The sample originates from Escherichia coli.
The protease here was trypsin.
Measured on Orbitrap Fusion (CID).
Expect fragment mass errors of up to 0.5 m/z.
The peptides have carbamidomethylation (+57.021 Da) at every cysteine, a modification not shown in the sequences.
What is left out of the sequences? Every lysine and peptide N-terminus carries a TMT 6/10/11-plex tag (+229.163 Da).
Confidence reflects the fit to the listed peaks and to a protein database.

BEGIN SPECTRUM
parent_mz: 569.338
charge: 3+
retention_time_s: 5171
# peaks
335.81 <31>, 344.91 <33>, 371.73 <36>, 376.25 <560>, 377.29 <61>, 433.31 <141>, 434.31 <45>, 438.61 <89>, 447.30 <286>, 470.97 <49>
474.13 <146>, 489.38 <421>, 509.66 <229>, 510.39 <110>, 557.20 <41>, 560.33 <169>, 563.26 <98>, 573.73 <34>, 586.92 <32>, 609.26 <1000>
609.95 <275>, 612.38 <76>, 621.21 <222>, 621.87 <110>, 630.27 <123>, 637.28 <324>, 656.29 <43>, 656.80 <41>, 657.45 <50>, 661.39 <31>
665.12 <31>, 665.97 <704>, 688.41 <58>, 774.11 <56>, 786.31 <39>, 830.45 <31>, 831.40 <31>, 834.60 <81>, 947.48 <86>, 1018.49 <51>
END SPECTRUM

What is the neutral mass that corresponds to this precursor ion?
Computed: 1704.992 Da. Method: (m/z − 1.00728) × 3.

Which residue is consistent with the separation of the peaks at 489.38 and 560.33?
Gap of 70.95 observed, consistent with residue mass 71.04 for alanine (A).

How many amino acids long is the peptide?
Residue count: 11.

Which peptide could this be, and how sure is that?
1. QVDDFLAQALK (confidence 0.99)

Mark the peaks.
y4++: 344.91
y1+: 376.25
y1+ M+1: 377.29
b6++: 474.13
y2+: 489.38
b7++: 509.66
y7++: 510.39
y3+: 560.33
precursor-H2O+++: 563.26
b8++: 573.73
b9++: 609.26
b10-H2O++: 656.80
b10++: 665.97
y4+: 688.41
b6+: 947.48
b7+: 1018.49

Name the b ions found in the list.
b6, b7, b8, b9 and b10.

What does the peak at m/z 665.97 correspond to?
m/z: 665.97 | Ion: b10++ | Description: the first 10 residues (QVDDFLAQAL), charge 2+

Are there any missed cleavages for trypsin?
Zero missed sites.

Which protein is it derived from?
Glutathione-binding protein GsiB (gsiB, Q8X6V9), residues 443 to 453.